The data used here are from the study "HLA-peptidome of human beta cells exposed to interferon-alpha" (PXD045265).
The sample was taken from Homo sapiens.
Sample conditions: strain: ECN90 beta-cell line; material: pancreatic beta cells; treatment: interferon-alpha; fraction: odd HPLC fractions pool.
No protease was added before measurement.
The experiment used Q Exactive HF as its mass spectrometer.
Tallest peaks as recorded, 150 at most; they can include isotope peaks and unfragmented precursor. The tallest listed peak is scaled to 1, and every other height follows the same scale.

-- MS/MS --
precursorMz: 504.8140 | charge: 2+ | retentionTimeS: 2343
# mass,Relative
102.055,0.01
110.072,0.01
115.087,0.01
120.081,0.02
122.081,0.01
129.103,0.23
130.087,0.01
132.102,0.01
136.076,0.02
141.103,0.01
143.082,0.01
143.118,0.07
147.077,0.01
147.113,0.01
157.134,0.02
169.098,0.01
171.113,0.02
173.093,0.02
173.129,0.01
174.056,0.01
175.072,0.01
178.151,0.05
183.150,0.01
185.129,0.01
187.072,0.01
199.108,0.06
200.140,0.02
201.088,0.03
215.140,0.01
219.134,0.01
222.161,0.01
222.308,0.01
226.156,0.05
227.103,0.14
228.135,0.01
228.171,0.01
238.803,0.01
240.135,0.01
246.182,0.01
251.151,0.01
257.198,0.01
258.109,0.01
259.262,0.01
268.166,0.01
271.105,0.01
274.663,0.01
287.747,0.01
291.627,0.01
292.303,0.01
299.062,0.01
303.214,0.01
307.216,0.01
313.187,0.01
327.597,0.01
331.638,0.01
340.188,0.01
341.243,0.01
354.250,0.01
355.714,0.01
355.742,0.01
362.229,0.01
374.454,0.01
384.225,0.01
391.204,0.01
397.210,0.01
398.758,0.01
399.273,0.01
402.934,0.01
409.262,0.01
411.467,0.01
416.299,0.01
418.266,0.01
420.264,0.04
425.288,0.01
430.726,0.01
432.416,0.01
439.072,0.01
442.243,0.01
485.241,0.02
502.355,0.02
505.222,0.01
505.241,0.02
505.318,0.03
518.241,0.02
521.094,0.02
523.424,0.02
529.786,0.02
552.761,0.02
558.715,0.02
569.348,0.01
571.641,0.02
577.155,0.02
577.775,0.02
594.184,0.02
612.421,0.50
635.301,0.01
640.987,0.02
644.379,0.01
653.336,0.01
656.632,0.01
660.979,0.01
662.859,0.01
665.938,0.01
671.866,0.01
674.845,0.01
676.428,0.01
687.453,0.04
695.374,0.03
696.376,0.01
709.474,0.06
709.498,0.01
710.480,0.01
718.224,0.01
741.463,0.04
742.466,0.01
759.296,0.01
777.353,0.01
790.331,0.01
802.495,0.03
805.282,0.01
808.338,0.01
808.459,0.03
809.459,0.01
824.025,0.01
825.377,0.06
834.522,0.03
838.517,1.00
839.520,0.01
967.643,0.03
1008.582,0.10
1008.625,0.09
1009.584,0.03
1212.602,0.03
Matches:
#1 GLPEPVLRK, very high
Elemental formula: C46H81N13O12
Theoretical neutral mass: 1007.6128 Da
Matched intensity: 59%
Source protein: Large ribosomal subunit protein uL4m (MRPL4, Q9BYD3)
Residues: 42-50
Protein's organism: Homo sapiens
Residues the ladder does not order: G1-L2, P5-V6
Fragment annotation:
838.52,y7
612.42,y5
129.10,y1-H2O
227.10,int(PE)
1008.63,p
143.12,a2
199.11,int(PE-CO)
741.46,y6
171.11,b2
397.21,b4
416.30,y3
147.11,y1
839.52,y7 13C
303.21,y2
362.23,y6-H2O(2+)
742.47,y6 13C
268.17,b3
130.09,y1-NH3
102.06,imm E
399.27,y3-NH3
340.19,int(LPE)